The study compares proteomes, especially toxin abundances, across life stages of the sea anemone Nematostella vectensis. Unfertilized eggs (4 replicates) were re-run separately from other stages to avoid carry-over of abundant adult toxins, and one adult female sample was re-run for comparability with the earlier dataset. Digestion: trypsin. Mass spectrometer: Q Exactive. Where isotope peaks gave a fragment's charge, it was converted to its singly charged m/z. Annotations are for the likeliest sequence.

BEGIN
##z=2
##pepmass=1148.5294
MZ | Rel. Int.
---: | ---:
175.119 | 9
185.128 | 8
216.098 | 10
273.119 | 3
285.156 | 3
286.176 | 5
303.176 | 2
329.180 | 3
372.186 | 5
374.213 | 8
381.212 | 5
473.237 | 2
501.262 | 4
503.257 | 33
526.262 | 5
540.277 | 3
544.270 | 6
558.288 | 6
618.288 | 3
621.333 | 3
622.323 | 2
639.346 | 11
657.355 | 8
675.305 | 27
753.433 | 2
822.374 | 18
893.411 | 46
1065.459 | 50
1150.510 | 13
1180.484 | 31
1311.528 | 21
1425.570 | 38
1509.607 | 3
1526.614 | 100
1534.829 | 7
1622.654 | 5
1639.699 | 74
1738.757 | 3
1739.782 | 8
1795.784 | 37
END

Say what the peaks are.
y1 +R 175.119; y2 +Q 303.176; y3 +A 374.213; y4 +E 503.257; y5 +D 618.288; y6 +G 675.305; y7 +F 822.374; y8 +A 893.411; y10 +GD 1065.459; y11 +D 1180.484; y12 +M 1311.528; y13 +N 1425.570; y14 +T 1526.614; y15 +I 1639.699; y16 +V 1738.757; y17 +G 1795.784; b2 +IA 185.128; b3 +T 286.176; b5 +SQ 501.262; b6 +G 558.288; b7 +V 657.355; b6-H2O 540.277; b7-H2O 639.346; internal SQ 216.098; internal SQG 273.119; internal QGV 285.156; internal ITN 329.180; internal SQGV 372.186

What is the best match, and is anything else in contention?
{"IATSQGVITNMDGDAFGDEAQR": "99%"}

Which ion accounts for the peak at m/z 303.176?
For m/z 303.176, the assignment is y2: the last 2 residues (QR), charge 1+.

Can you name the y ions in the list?
y1, y2, y3, y4, y5, y6, y7, y8, y10, y11, y12, y13, y14, y15, y16 and y17.